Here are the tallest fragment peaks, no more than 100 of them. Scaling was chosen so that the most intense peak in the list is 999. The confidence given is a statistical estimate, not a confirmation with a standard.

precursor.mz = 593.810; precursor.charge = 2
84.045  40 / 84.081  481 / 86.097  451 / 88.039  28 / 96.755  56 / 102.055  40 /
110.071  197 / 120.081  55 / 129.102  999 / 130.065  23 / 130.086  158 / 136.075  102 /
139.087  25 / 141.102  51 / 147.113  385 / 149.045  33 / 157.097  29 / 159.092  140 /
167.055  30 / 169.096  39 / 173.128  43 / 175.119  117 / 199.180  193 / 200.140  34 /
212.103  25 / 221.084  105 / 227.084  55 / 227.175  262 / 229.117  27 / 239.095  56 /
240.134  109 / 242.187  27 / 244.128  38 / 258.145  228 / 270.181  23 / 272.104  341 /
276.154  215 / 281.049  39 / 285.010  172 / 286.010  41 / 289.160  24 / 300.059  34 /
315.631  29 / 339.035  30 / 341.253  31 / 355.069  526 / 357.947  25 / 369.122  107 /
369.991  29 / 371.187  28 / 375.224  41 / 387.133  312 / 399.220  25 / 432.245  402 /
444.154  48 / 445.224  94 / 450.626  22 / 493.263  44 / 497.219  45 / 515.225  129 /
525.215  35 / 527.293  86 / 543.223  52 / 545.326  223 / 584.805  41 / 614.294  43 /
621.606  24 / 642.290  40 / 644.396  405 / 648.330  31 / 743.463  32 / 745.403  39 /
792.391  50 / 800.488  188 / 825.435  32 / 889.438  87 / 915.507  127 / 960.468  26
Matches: {"C[+39.9949]KDGVVIGVEK": 0.75, "other": 0.25}
What each peak is:
- y1-H2O+, 129.102
- K-NH3 immonium, 84.081
- L/I immonium, 86.097
- y6+, 644.396
- y4+, 432.245
- y1+, 147.113
- b2+, 272.104
- b3+, 387.133
- y2-H2O+, 258.145
- y5+, 545.326
- y2+, 276.154
- y8+, 800.488
- y1-NH3+, 130.086
- a5+, 515.225
- y9+, 915.507
- b3-H2O+, 369.122
- b5+, 543.223
- b4+, 444.154
- a6+, 614.294
- y3+, 375.224
- precursor-H2O++, 584.805
- E-H2O immonium, 84.045
- b6+, 642.290
- E immonium, 102.055
- KD internal, 244.128
- b5-H2O+, 525.215
- y7+, 743.463
- GV internal, 157.097
- D immonium, 88.039
- VE internal, 229.117
- IGVE internal, 399.220
- VIG internal, 270.181

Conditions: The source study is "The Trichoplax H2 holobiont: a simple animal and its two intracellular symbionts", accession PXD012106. Organism: Trichoplax sp. H2. Conditions of this sample: material: whole animals. Digestion of the proteins employed trypsin. The fragmentation method was HCD, and the measurements were made on Q Exactive.